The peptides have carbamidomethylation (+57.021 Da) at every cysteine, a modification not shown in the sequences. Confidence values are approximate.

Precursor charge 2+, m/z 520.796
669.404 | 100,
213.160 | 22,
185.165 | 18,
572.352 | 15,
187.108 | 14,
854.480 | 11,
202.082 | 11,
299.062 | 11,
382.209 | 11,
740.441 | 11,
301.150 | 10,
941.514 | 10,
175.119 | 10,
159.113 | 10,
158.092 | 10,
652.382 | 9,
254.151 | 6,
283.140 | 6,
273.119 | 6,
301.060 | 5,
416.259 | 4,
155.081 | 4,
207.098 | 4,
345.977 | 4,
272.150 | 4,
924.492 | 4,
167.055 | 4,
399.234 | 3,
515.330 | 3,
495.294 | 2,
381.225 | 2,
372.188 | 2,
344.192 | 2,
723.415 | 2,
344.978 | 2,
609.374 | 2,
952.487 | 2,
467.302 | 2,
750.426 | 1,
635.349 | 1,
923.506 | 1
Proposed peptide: VSNAPGVQIR
Estimated confidence: 0.99
Modifications: none | Intensity explained: 77% | Backbone bonds with an ion: 8 of 9 | Source protein: Phosphatidylcholine-sterol acyltransferase (Lcat, P16301) | Residues: 114-123 | Protein's organism: Mus musculus | Neutral mass: 1039.577 Da | Stretches of unproven order: Q8-I9
Ions assigned:
- 669.404: y6
- 572.352: y5
- 187.108: b2
- 854.480: y8
- 202.082: int. SN
- 382.209: int. PGVQ
- 740.441: y7
- 301.150: b3
- 941.514: y9
- 175.119: y1
- 159.113: a2
- 158.092: y1-NH3
- 652.382: y6-NH3
- 254.151: int. PGV
- 283.140: b3-H2O
- 273.119: int. SNA
- 416.259: y3
- 155.081: int. PG
- 924.492: y9-NH3
- 399.234: y3-NH3
- 515.330: y4
- 495.294: int. PGVQI
- 372.188: b4
- 344.192: a4
- 723.415: y7-NH3
- 923.506: y9-H2O

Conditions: The origin of the sample is Mus musculus. Conditions of this sample: material: small intestine-derived extracellular vesicles; treatment: high-fat diet; extract: ultracentrifugation and sucrose cushion EV pellet. Proteins were subjected to digestion with trypsin. Analysis was carried out on Q Exactive HF.